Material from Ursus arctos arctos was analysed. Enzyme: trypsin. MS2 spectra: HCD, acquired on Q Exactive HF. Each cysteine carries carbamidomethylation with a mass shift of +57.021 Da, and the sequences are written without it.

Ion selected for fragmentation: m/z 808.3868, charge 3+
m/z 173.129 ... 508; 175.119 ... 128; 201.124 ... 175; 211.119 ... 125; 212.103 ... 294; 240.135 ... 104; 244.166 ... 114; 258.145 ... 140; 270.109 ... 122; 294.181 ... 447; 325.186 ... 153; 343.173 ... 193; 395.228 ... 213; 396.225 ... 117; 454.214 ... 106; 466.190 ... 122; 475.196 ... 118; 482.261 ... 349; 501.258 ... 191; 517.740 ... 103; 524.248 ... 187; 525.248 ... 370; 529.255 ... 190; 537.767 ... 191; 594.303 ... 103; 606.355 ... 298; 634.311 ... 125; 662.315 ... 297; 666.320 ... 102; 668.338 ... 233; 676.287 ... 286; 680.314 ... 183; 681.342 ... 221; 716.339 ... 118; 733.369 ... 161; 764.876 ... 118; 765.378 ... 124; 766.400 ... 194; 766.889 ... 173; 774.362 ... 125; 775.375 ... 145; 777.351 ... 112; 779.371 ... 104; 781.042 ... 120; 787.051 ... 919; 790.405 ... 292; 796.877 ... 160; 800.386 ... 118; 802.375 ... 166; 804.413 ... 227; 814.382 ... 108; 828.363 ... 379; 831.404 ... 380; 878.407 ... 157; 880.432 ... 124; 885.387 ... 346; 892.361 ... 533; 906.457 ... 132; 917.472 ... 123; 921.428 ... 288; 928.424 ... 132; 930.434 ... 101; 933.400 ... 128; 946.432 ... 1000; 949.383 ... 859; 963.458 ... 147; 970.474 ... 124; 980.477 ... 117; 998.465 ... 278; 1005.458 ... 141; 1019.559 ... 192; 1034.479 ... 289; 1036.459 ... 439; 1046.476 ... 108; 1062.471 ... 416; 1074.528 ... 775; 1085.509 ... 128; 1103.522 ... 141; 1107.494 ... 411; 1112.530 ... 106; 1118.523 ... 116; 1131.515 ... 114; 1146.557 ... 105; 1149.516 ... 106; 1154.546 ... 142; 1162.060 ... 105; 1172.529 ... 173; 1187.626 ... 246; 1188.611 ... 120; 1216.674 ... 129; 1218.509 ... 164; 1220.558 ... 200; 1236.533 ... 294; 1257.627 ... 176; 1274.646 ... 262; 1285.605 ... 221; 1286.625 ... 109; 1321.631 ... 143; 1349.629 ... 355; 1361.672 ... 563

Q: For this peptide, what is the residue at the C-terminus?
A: Lysine [K].

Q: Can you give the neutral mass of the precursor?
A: 2422.139 Da, calculated as (m/z − 1.00728) × 3.

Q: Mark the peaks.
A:
* 294.18 = y2
* 395.23 = y3
* 482.26 = y4
* 668.34 = y5
* 831.40 = y6
* 946.43 = y7
* 1074.53 = y8
* 537.77 = y8^2+
* 1187.63 = y9
* 594.30 = y9^2+
* 1274.65 = y10
* 1361.67 = y11
* 681.34 = y11^2+
* 766.40 = y13^2+
* 343.17 = b3
* 529.26 = b4
* 676.29 = b5
* 892.36 = b7
* 949.38 = b8
* 475.20 = b8^2+
* 1062.47 = b9
* 1149.52 = b10
* 1236.53 = b11
* 1349.63 = b12
* 796.88 = b14^2+
* 878.41 = b15^2+
* 814.38 = y6-NH3
* 928.42 = y7-H2O
* 1257.63 = y10-NH3
* 211.12 = b2-NH3
* 828.36 = b7-CH4SO
* 885.39 = b8-CH4SO
* 466.19 = b8-H2O^2+
* 998.47 = b9-CH4SO
* 1085.51 = b10-CH4SO
* 1172.53 = b11-CH4SO
* 1218.51 = b11-H2O
* 501.26 = a4
* 1034.48 = a9
* 1321.63 = a12
* 787.05 = p-CH4SO^3+
* 802.38 = p-H2O^3+
* 173.13 = internal-IS-CO
* 201.12 = internal-IS
* 240.14 = internal-GIS-H2O
* 258.15 = internal-GIS

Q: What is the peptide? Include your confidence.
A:
- ARDWM[+15.9949]TDGISSLKDYWSTFK	99%